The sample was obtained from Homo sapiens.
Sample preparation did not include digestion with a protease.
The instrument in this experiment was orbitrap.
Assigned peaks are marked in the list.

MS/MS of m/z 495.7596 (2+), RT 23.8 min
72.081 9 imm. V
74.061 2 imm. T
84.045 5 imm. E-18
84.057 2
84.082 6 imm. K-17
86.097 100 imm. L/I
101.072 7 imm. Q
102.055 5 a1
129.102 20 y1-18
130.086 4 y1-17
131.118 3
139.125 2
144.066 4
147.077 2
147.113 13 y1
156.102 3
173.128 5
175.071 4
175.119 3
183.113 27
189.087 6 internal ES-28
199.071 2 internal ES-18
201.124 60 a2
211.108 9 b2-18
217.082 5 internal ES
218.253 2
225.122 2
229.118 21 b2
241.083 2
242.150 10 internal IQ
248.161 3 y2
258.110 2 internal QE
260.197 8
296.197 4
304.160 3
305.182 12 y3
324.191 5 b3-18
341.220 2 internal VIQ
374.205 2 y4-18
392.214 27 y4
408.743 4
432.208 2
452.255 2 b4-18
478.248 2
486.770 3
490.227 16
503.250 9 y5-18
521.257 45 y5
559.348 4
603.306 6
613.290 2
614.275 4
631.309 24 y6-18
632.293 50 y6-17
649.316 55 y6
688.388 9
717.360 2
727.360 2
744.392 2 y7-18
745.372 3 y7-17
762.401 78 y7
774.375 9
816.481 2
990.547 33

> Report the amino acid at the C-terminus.
The residue is lysine (K).

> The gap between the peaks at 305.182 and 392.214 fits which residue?
The observed gap, 87.032, agrees with the residue mass of serine (S), 87.032.

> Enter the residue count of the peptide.
9 residues in total.

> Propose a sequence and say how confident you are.
EVIQESGTK
Probability correct: 99%
Another precursor seems to contribute: SSKEVAELK (2+, m/z 495.78): b2 175.07, y2 260.20, b4 432.21, y5 559.35, y6 688.39, y7 816.48